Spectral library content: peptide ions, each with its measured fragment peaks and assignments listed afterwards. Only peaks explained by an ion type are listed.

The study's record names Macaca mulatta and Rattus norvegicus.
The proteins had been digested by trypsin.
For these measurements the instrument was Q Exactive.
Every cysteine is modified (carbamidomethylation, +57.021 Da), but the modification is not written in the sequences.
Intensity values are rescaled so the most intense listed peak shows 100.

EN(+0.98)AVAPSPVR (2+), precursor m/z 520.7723
72.081 39 V immonium
84.045 5 E-H2O immonium
102.055 4 a1
143.118 8 internal AV-CO
171.112 6 internal AV
175.119 7 y1
185.091 1 internal PS
187.071 2 internal N(+0.98)A
217.081 5 a2
227.065 8 b2-H2O
245.076 18 b2
278.165 6 y5²⁺
286.138 5 internal N(+0.98)AV
298.102 14 b3-H2O
313.682 2 y6²⁺
316.113 35 b3
354.213 6 y3-NH3
357.177 1 internal N(+0.98)AVA
371.238 6 y3
397.171 14 b4-H2O
415.180 2 b4
458.272 4 y4
537.314 5 y5-H2O
538.301 2 y5-NH3
555.323 100 y5
609.338 2 y6-NH3
626.360 78 y6
725.427 17 y7
796.461 11 y8
P(correct): 98%

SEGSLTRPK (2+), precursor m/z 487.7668
70.066 53 P immonium
74.061 7 T immonium
84.045 15 E-H2O immonium
84.081 65 K-NH3 immonium
86.097 34 L/I immonium
101.107 8 K immonium
102.055 7 E immonium
112.087 4 R-NH3 immonium
129.102 100 y1-H2O
130.086 13 y1-NH3
147.112 29 y1
189.087 35 a2
217.082 21 b2
226.155 10 y2-H2O
240.134 5 internal GSL-H2O
244.165 5 y2
258.145 5 internal GSL
274.103 6 b3
379.727 6 y7²⁺
400.267 4 y3
435.245 4 y8-H2O²⁺
479.252 2 precursor-NH3²⁺
501.315 12 y4
614.397 9 y5
701.430 6 y6
741.428 4 y7-NH3
758.449 42 y7
P(correct): 99%